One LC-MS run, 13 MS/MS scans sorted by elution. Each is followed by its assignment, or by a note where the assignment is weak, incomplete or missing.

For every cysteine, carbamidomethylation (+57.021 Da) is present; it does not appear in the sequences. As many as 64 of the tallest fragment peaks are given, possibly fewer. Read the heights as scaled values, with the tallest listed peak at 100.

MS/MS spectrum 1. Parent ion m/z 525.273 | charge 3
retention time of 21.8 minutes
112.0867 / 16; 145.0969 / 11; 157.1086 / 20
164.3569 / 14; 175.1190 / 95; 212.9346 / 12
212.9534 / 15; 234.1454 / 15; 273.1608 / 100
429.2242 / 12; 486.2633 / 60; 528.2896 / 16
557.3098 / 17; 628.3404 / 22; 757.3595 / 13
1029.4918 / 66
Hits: {"RITDAATANDVRDR": "90%"}
Ions assigned:
ion	m/z
y1	175.1190
y4^2	273.1608
b4	486.2633
b5	557.3098
b6	628.3404
b10	1029.4918
y1-H2O	157.1086
y3-NH3	429.2242
y4-NH3	528.2896
y6-NH3	757.3595
immonium R-NH3	112.0867

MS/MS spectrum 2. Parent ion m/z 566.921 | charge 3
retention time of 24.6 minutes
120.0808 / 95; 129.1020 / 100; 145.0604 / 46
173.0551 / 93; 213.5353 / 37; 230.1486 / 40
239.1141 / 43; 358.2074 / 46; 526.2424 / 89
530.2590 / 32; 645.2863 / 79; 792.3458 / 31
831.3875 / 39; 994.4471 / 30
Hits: {"DGSSETKTTFDGDGGPK": "90%"}
Ions assigned:
ion	m/z
y4	358.2074
y6	530.2590
y7	645.2863
y8	792.3458
y10	994.4471
b2	173.0551
y1-H2O	129.1020
a2	145.0604
int. TK	230.1486
immonium F	120.0808

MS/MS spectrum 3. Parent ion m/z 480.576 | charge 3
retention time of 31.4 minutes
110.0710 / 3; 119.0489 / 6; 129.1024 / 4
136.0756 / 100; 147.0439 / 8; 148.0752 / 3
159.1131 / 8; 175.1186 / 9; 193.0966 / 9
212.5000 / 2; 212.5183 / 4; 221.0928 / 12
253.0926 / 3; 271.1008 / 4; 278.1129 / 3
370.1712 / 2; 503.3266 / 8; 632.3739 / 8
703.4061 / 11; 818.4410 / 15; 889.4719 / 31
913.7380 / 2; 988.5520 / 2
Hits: {"YGGSSVADAESIKR": "99%"}
Ions assigned:
ion	m/z
y1	175.1186
y4	503.3266
y5	632.3739
y6	703.4061
y7	818.4410
y8	889.4719
y9	988.5520
b2	221.0928
b3	278.1129
a2	193.0966
immonium Y	136.0756

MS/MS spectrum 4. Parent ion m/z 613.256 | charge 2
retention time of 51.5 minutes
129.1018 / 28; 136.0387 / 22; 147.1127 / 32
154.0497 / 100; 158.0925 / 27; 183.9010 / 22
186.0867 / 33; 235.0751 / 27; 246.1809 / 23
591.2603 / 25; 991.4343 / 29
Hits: {"SM(ox)DWVDDDVK": "90%"}
Ions assigned:
ion	m/z
y1	147.1127
y2	246.1809
y5	591.2603
y8	991.4343
b2	235.0751
y1-H2O	129.1018

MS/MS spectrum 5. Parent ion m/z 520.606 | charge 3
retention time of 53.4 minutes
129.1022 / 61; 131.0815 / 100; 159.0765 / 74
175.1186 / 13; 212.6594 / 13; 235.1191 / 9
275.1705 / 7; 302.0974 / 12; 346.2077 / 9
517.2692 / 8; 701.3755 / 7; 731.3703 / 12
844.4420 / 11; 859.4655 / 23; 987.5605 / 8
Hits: {"SAADDIKNAAEKAAGK": "90%"}
Ions assigned:
ion	m/z
y3	275.1705
y4	346.2077
y9	859.4655
y10	987.5605
y14^2	701.3755
b2	159.0765
y1-H2O	129.1022
a2	131.0815
int. ADD	302.0974

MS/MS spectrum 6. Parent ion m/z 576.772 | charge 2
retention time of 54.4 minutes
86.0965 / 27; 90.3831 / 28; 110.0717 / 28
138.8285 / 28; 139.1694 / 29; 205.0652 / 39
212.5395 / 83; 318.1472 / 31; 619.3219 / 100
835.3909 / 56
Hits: {"M(ox)GLSEPEAFR": "90%"}
Ions assigned:
ion	m/z
y5	619.3219
y7	835.3909
b2	205.0652
b3	318.1472
immonium L/I	86.0965

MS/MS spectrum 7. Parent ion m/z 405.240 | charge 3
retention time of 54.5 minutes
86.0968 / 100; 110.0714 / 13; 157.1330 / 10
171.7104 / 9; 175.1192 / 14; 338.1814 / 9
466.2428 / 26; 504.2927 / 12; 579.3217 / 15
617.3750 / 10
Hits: {"VLHATILQYR": "90%"}
Ions assigned:
ion	m/z
y1	175.1192
y2	338.1814
y3	466.2428
y4	579.3217
b5-H2O	504.2927
b6-H2O	617.3750
immonium L/I	86.0968
immonium H	110.0714

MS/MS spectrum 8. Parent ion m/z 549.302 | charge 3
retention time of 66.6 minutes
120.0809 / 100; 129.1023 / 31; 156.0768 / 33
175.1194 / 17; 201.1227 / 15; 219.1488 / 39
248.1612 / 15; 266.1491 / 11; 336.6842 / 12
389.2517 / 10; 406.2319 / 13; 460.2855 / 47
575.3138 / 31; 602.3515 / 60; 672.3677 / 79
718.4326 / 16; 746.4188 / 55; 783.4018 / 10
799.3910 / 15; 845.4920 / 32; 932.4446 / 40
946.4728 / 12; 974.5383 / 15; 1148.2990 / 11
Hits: {"FLRESIVEPDAITR": "99%"}
Ions assigned:
ion	m/z
y1	175.1194
y3	389.2517
y4	460.2855
y5	575.3138
y6	672.3677
y6^2	336.6842
b6	746.4188
b7	845.4920
b8	974.5383
y7-H2O	783.4018
int. SI	201.1227
immonium F	120.0809

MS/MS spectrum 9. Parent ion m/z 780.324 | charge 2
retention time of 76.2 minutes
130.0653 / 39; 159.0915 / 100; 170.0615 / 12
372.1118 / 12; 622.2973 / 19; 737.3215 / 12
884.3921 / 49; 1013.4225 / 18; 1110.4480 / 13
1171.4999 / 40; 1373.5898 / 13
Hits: {"WSDGTEFDSSWSR": "90%"}
Ions assigned:
ion	m/z
y5	622.2973
y6	737.3215
y7	884.3921
y8	1013.4225
y10	1171.4999
immonium W	159.0915

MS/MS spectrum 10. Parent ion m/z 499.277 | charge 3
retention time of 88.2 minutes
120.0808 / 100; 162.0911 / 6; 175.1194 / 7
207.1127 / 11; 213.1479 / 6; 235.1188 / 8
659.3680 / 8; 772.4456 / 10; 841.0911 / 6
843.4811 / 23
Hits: {"FSLAPHALWQGIR": "90%"}
Ions assigned:
ion	m/z
y1	175.1194
y5	659.3680
y6	772.4456
y7	843.4811
a2	207.1127
int. PH	235.1188
immonium F	120.0808

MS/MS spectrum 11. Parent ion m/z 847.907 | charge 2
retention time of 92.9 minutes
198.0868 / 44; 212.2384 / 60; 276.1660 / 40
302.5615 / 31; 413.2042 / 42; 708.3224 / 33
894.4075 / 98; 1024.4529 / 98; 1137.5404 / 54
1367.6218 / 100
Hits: {"QSITELEWMTAETR": "60%", "something unlisted": "40%"}
Ions assigned:
ion	m/z
y2	276.1660
y6	708.3224
y7	894.4075
b2-H2O	198.0868
b4-NH3	413.2042

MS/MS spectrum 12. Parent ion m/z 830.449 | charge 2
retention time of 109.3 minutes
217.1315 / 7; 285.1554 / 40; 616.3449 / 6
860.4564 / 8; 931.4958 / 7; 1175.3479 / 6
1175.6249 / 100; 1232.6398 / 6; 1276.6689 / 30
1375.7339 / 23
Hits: {"QGVVTPFAMIALQER": "90%"}
Ions assigned:
ion	m/z
y5	616.3449
y7	860.4564
y8	931.4958
y10	1175.6249
y11	1276.6689
y12	1375.7339
b3	285.1554

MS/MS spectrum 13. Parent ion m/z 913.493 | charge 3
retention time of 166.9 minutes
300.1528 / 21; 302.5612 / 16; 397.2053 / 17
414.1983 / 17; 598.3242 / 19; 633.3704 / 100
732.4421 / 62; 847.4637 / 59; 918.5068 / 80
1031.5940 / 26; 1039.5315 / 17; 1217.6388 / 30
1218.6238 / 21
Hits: {"IDAAGVAPLADTLAEIDAIADVPTFLR": "90%"}
Ions assigned:
ion	m/z
y5	633.3704
y6	732.4421
y7	847.4637
y8	918.5068
y9	1031.5940
y11	1217.6388
b3	300.1528
b7	598.3242
int. PLAD	397.2053

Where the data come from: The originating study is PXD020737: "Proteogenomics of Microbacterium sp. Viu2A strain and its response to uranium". The specimen is from Microbacterium sp. Experimental condition: strain: Viu2A. Digestion of the proteins employed trypsin. Run on Q Exactive HF.